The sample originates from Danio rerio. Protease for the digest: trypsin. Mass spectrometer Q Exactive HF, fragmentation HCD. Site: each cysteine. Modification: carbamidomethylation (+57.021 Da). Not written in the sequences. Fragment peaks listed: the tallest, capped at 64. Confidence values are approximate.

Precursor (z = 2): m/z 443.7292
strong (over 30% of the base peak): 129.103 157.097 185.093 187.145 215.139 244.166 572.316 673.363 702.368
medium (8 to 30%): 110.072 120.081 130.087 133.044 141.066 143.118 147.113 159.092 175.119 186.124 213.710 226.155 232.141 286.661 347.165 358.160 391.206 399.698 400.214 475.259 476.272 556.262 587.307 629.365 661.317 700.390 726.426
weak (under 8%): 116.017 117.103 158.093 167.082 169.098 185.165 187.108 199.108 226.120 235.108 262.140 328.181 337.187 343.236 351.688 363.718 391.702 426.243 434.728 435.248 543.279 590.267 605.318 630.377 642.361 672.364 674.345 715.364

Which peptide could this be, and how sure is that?
1. SPPETLDK, high

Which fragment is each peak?
129.10 [y1-H2O], 130.09 [y1-NH3], 147.11 [y1], 157.10 [a2], 167.08 [b2-H2O], 185.09 [b2], 262.14 [y2], 351.69 [y6++], 391.21 [y7-H2O++], 391.70 [y7-NH3++], 400.21 [y7++], 434.73 [p-H2O++], 476.27 [y4], 556.26 [internal PETLD], 587.31 [y5-H2O], 605.32 [y5], 702.37 [y6]

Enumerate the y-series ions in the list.
y1, y2, y4, y5, y6 and y7.

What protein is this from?
Sulfotransferase 6B1 (sult6b1, F1QYJ6), residues 33 to 40.

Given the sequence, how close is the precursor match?
Theory gives m/z 443.7295; the error is then -0.6 ppm.

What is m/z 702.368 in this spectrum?
The peak at m/z 702.368 is the ion y6, which here means the last 6 residues (PETLDK), charge 1+.